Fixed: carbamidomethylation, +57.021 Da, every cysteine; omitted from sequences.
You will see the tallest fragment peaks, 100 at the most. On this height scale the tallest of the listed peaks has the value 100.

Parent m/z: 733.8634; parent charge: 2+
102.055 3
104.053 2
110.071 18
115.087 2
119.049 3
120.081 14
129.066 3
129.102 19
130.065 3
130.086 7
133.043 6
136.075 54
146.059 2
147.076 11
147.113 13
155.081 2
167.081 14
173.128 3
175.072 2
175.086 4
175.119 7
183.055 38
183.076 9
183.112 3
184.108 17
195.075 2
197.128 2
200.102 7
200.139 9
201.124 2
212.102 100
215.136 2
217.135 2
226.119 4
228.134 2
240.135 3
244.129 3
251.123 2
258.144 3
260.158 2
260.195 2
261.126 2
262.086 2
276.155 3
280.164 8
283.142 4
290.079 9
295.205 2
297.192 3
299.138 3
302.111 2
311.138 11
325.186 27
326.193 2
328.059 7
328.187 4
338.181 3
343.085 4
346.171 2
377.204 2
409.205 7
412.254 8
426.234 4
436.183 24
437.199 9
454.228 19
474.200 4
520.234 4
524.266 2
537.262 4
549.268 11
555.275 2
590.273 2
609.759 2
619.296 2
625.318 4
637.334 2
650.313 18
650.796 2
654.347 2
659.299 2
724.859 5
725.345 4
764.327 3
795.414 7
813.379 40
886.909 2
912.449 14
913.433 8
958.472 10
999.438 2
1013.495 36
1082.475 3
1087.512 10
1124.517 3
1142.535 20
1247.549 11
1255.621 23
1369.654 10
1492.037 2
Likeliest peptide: PNLETVYTLCEK
Est. probability: 99%
Modifications: only the fixed ones
Chemical formula: C64H103N15O22S
Bond coverage: 11 of 11
Protein's organism: Homo sapiens
Stretches of unproven order: none
Fragment matches:
m/z 212.102: b2
m/z 136.075: Y immonium
m/z 813.379: y6
m/z 1013.495: y8
m/z 325.186: b3
m/z 436.183: y3
m/z 1255.621: y10
m/z 1142.535: y9
m/z 129.102: y1-H2O
m/z 454.228: b4
m/z 650.313: y5
m/z 184.108: a2
m/z 912.449: y7
m/z 147.113: y1
m/z 549.268: y4
m/z 1369.654: y11
m/z 200.139: internal NL-CO
m/z 437.199: b4-NH3
m/z 290.079: internal CE
m/z 130.086: y1-NH3
m/z 133.043: C(cam) immonium
m/z 724.859: prec-H2O^2
m/z 426.234: a4
m/z 537.262: b5-H2O
m/z 725.345: prec-NH3^2
m/z 276.155: y2
m/z 1124.517: y9-H2O
m/z 258.144: y2-H2O
m/z 297.192: a3
m/z 102.055: E immonium
m/z 173.128: internal TV-CO
m/z 183.112: internal TV-H2O
m/z 654.347: b6
m/z 228.134: internal NL
m/z 201.124: internal TV
m/z 555.275: b5
m/z 262.086: internal CE-CO
m/z 195.075: b2-NH3
m/z 197.128: internal TL-H2O
m/z 215.136: internal TL

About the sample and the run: The sample originates from Homo sapiens. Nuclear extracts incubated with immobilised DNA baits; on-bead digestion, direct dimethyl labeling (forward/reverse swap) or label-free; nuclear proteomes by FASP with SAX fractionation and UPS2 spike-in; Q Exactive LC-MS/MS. The sample: strain: K562; treatment: none (nuclear proteome); extract: nuclear extract, FASP digest; method: label-free, SAX fractionation; fraction: SAX pH 4. Fragmentation | HCD.